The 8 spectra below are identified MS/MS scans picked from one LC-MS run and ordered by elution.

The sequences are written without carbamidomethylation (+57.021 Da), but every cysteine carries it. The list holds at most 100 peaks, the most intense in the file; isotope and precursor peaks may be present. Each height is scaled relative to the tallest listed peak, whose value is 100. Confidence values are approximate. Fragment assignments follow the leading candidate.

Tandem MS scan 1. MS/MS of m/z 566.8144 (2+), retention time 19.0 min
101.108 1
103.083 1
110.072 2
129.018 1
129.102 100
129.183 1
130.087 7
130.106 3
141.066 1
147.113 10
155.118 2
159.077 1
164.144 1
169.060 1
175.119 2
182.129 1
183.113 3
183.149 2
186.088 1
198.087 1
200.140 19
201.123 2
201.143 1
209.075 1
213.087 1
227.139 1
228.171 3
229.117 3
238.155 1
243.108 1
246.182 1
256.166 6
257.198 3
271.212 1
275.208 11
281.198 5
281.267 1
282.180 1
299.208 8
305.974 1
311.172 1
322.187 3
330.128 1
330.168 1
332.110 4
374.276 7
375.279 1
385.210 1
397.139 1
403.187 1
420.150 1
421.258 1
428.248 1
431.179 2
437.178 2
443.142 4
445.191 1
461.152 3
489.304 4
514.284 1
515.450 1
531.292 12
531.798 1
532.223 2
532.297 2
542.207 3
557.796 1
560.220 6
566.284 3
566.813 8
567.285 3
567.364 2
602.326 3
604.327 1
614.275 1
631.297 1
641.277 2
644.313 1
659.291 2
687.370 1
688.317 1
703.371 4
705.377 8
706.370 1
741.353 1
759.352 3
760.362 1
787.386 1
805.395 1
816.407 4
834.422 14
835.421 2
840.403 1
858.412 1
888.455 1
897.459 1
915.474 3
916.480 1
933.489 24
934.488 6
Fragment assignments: 147.11: y1+ +K, 275.21: y2+ +K, 374.28: y3+ +V, 489.30: y4+ +D, 604.33: y5+ +D, 705.38: y6+ +T, 834.42: y7+ +E, 933.49: y8+ +V, 531.29: y9++ +K, 200.14: b2+ +AK, 299.21: b3+ +V, 428.25: b4+ +E, 759.35: b7+ +TDD, 129.10: y1-H2O+, 130.09: y1-NH3+, 257.20: y2-H2O+, 687.37: y6-H2O+, 816.41: y7-H2O+, 915.47: y8-H2O+, 182.13: b2-H2O+, 183.11: b2-NH3+, 281.20: b3-H2O+, 282.18: b3-NH3+, 840.40: b8-H2O+, 271.21: a3+, 566.81: parent++, 201.12: int VE-CO, 228.17: int KV, 229.12: int VE, 330.13: int DDV, 330.17: int VET, 332.11: int TDD, 431.18: int TDDV, 445.19: int VETD, 461.15: int ETDD, 101.11: immonium K, 130.11: y1-H2O+ 13C, 201.14: b2+ 13C, 375.28: y3+ 13C, 531.80: y9++ 13C, 760.36: b7+ 13C, 835.42: y7+ 13C, 916.48: y8-H2O+ 13C, 934.49: y8+ 13C
Sequence: AKVETDDVKK
Confidence: confident, 99%
Runners-up: none close

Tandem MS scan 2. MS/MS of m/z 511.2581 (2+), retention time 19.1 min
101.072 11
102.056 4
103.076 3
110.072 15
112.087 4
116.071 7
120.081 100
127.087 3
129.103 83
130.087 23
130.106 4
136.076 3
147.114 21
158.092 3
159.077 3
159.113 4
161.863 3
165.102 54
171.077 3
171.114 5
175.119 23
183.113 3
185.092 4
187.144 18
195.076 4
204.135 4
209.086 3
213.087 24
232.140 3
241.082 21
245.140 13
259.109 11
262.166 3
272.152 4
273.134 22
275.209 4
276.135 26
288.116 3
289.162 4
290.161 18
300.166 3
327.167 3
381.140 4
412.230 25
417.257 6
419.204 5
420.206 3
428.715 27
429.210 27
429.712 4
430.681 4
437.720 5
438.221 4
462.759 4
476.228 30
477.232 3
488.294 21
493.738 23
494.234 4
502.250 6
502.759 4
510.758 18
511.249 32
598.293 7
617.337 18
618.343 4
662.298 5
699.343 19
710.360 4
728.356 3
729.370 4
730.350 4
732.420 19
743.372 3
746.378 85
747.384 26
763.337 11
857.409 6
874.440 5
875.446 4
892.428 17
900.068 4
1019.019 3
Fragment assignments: 175.12: y1+ +R, 289.16: y2+ +N, 417.26: y3+ +K, 488.29: y4+ +A, 617.34: y5+ +E, 746.38: y6+ +E, 874.44: y7+ +Q, 437.72: y7++, 276.14: b2+ +FQ, 158.09: y1-NH3+, 300.17: y5-H2O++, 857.41: y7-NH3+, 428.72: y7-H2O++, 429.21: y7-NH3++, 259.11: b2-NH3+, 502.25: parent-H2O++, 101.07: immonium Q, 102.06: immonium E, 112.09: immonium R-NH3, 120.08: immonium F, 429.71: y7-NH3++ 13C, 438.22: y7++ 13C, 618.34: y5+ 13C, 747.38: y6+ 13C, 875.45: y7+ 13C
Sequence: FQEEAKNR
Confidence: confident, 99%
Runners-up: none close

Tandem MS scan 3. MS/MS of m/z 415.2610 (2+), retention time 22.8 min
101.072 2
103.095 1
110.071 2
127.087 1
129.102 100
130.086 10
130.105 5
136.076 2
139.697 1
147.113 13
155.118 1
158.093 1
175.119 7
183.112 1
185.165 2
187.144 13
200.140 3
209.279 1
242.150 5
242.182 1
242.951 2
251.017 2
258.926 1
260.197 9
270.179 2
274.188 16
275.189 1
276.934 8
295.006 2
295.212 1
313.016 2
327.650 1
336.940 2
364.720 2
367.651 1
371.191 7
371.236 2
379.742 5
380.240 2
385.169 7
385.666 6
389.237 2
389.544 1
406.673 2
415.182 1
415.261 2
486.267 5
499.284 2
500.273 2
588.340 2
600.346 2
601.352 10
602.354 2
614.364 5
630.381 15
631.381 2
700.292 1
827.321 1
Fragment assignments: 147.11: y1+ +K, 260.20: y2+ +I, 389.24: y3+ +E, 630.38: y5+ +LQ, 379.74: y6++ +K, 200.14: b2+ +AK, 129.10: y1-H2O+, 130.09: y1-NH3+, 499.28: y4-H2O+, 500.27: y4-NH3+, 183.11: b2-NH3+, 295.21: b3-H2O+, 415.26: parent++, 371.19: int LQE, 101.07: immonium Q, 130.11: y1-H2O+ 13C, 380.24: y6++ 13C, 631.38: y5+ 13C
Sequence: AKLQEIK
Confidence: fairly confident, 85%
Runners-up: another sequence or form - doubtful, 15%

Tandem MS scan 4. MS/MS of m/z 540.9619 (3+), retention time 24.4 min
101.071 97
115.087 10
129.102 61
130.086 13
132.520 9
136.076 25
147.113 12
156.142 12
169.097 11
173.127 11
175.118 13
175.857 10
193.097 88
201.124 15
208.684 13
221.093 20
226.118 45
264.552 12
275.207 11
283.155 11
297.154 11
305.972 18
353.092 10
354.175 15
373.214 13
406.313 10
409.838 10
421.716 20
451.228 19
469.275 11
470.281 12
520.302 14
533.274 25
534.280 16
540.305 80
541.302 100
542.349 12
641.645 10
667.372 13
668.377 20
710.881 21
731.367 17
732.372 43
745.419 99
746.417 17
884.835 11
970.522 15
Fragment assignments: 147.11: y1+ +K, 275.21: y2+ +K, 520.30: y5+ +SSA, 745.42: y7+ +PQ, 373.21: y7++, 970.52: y9+ +PQ, 710.88: y14++, 201.12: b2+ +LS, 129.10: y1-H2O+, 130.09: y1-NH3+, 731.37: b8-NH3+, 173.13: a2+, 297.15: int PAQ, 354.18: int QPQ, 451.23: int PQPQ, 101.07: immonium Q, 746.42: y7+ 13C
Sequence: LSPAQGPPQPQSSAKK
Confidence: fairly confident, 90%
Runners-up: none close

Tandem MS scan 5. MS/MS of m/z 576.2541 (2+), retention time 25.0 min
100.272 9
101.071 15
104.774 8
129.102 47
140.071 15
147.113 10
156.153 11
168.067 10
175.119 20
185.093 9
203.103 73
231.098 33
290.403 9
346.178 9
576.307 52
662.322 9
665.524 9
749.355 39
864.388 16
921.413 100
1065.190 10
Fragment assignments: 175.12: y1+ +R, 662.32: y5+, 749.36: y6+ +S, 864.39: y7+ +D, 921.41: y8+ +G, 231.10: b2+ +TE, 203.10: a2+, 101.07: immonium Q
Sequence: TEGDSQEMVR
Confidence: confident, 99%
Runners-up: none close

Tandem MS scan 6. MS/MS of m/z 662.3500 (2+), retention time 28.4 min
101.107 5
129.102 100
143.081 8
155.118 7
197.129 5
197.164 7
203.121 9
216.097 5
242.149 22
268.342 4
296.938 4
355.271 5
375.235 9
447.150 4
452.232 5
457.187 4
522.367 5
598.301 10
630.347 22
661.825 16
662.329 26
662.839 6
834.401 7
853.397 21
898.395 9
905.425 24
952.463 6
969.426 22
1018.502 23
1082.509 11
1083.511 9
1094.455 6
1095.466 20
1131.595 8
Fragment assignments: 375.24: y3+ +SLR, 898.40: y8+, 969.43: y9+ +A, 1082.51: y10+ +I, 598.30: y11++ +L, 355.27: b3+ +KLI, 905.43: y9-CH4SO+, 1131.60: y11-CH4SO+, 1018.50: b10-H2O+, 101.11: a1+, 630.35: parent-CH4SO++, 1083.51: y10+ 13C
Sequence: KLIASM(+15.99)SSDSLR
Confidence: fairly confident, 90%
Runners-up: none close

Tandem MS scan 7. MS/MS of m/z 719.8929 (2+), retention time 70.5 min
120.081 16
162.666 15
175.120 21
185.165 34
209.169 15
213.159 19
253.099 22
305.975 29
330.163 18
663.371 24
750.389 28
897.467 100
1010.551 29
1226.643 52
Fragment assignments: 175.12: y1+ +R, 663.37: y5+, 750.39: y6+ +S, 897.47: y7+ +F, 1010.55: y8+ +I, 1226.64: y10+ +SE, 213.16: b2+ +VL, 185.17: a2+, 120.08: immonium F
Sequence: VLSEIFSPMLFR
Confidence: confident, 99%
Runners-up: none close

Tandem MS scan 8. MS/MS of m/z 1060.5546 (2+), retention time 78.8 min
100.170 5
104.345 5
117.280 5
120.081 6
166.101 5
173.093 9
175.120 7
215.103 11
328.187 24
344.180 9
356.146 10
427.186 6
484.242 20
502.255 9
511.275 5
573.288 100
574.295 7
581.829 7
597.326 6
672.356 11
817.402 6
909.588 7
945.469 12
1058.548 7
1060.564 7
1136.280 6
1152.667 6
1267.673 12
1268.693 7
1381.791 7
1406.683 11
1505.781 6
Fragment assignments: 573.29: y5+, 672.36: y6+ +V, 945.47: y8+ +CL, 1058.55: y9+ +L, 1406.68: y12+ +NSF, 1505.78: y13+ +V, 173.09: b2+ +TA, 502.26: b5+ +VTE, 484.24: b5-H2O+, 597.33: b6-H2O+, 344.18: int TEI, 356.15: int PEE, 120.08: immonium F, 574.30: y5+ 13C
Sequence: TAVTEIVNSFLCLVPEEAK
Confidence: fairly confident, 90%
Runners-up: none close

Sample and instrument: Material from Homo sapiens was analysed. The sample: run type: fraction series; material: kidney cortex biopsy, pooled; fraction: gel slice 09. Enzyme used for proteolysis: trypsin. Measurements were performed with Q Exactive HF as the instrument.